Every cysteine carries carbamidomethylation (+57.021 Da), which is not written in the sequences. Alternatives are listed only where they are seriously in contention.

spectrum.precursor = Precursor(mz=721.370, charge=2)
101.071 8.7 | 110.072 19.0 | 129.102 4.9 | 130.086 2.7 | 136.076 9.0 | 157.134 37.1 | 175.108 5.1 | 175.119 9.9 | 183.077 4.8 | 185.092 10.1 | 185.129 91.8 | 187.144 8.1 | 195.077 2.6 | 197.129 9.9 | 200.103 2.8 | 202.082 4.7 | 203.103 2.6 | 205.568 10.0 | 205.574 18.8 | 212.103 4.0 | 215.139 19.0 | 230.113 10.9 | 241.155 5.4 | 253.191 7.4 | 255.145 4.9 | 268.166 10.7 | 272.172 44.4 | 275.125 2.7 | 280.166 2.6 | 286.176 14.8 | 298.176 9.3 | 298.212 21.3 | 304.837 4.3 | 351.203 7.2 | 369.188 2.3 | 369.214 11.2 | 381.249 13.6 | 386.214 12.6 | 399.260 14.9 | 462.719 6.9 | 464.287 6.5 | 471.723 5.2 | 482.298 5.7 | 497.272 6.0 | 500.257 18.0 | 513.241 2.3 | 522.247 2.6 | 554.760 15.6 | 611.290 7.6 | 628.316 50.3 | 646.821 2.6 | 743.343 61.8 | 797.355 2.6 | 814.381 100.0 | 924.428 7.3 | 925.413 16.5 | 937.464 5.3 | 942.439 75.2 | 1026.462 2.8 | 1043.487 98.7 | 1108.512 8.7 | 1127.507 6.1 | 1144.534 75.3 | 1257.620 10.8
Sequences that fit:
* LALTTQADQNNPR - 90%
Cleavages seen: 11 of 12 | Source protein: Large ribosomal subunit protein mL65 (MRPS30, Q9NP92) | Measured neutral mass: 1440.725 Da
Assignments:
101.071 8.7 = imm Q | 110.072 19.0 = ? | 129.102 4.9 = ? | 130.086 2.7 = ? | 136.076 9.0 = ? | 157.134 37.1 = a2 | 175.108 5.1 = internal TT-28 | 175.119 9.9 = y1 | 183.077 4.8 = ? | 185.092 10.1 = internal TT-18 | 185.129 91.8 = b2 | 187.144 8.1 = internal LT-28 | 195.077 2.6 = ? | 197.129 9.9 = internal LT-18 | 200.103 2.8 = internal QA | 202.082 4.7 = ? | 203.103 2.6 = internal TT | 205.568 10.0 = ? | 205.574 18.8 = ? | 212.103 4.0 = internal NP | 215.139 19.0 = internal LT | 230.113 10.9 = internal TQ | 241.155 5.4 = ? | 253.191 7.4 = ? | 255.145 4.9 = y2-17 | 268.166 10.7 = internal ALT-18 | 272.172 44.4 = y2 | 275.125 2.7 = ? | 280.166 2.6 = ? | 286.176 14.8 = internal ALT | 298.176 9.3 = ? | 298.212 21.3 = b3 | 304.837 4.3 = ? | 351.203 7.2 = ? | 369.188 2.3 = y3-17 | 369.214 11.2 = ? | 381.249 13.6 = b4-18 | 386.214 12.6 = y3 | 399.260 14.9 = b4 | 462.719 6.9 = y8-18^2 | 464.287 6.5 = ? | 471.723 5.2 = y8^2 | 482.298 5.7 = b5-18 | 497.272 6.0 = ? | 500.257 18.0 = y4 | 513.241 2.3 = y9-18^2 | 522.247 2.6 = y9^2 | 554.760 15.6 = ? | 611.290 7.6 = y5-17 | 628.316 50.3 = y5 | 646.821 2.6 = ? | 743.343 61.8 = y6 | 797.355 2.6 = y7-17 | 814.381 100.0 = y7 | 924.428 7.3 = y8-18 | 925.413 16.5 = y8-17 | 937.464 5.3 = ? | 942.439 75.2 = y8 | 1026.462 2.8 = y9-17 | 1043.487 98.7 = y9 | 1108.512 8.7 = ? | 1127.507 6.1 = y10-17 | 1144.534 75.3 = y10 | 1257.620 10.8 = y11

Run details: Material from Homo sapiens was analysed. Sample conditions: strain: HEK293; material: cells; method: SILAC labelling; fraction: 14. Frag. method: HCD.